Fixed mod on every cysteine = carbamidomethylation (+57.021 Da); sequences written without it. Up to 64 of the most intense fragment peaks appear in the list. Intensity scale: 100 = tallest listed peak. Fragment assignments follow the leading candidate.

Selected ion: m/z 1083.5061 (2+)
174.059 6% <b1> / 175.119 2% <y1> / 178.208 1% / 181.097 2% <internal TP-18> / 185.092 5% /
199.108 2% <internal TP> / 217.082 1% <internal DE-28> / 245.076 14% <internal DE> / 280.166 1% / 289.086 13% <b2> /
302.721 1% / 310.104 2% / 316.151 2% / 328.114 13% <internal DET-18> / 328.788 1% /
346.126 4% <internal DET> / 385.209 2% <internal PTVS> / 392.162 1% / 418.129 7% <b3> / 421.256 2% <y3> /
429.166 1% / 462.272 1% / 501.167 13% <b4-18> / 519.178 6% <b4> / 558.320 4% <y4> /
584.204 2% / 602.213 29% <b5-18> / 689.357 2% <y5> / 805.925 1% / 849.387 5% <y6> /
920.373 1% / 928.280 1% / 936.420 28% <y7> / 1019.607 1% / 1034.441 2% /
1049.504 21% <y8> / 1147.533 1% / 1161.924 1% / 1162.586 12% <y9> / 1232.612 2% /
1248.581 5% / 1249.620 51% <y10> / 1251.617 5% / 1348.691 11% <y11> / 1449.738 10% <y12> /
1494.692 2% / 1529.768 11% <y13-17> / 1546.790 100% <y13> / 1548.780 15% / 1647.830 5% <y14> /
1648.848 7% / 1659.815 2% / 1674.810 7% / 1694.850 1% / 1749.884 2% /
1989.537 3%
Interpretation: [Acetyl]-MDETTPTVSLISCMHFVR 99%
Theoretical neutral mass: 2164.9955 Da; Precursor mass error: +1.0 ppm; Share of listed intensity explained: 82%; Source protein: Periodic tryptophan protein 1 homolog (LOC113492936, A0A7E5VDU5); Residues: 1-18; Organism: Trichoplusia ni; Neutral mass: 2164.998 Da; Order not fixed by the main ion series: F16-V17

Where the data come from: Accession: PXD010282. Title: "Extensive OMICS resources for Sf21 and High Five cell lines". The study's record names Spodoptera frugiperda and Trichoplusia ni. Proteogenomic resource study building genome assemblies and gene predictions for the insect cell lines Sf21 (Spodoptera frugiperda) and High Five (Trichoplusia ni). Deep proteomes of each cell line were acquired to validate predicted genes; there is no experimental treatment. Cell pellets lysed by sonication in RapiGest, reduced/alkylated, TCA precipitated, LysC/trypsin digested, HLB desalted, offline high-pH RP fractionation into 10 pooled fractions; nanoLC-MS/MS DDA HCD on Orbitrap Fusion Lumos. Sample details: strain: High Five; material: cells; extract: tryptic peptides, high pH reversed-phase prefractionated; method: MaxQuant Andromeda peak list, HCD FTMS. Cleaved with trypsin. Fragment m/z values are singly charged equivalents where a charge could be assigned, and as recorded otherwise.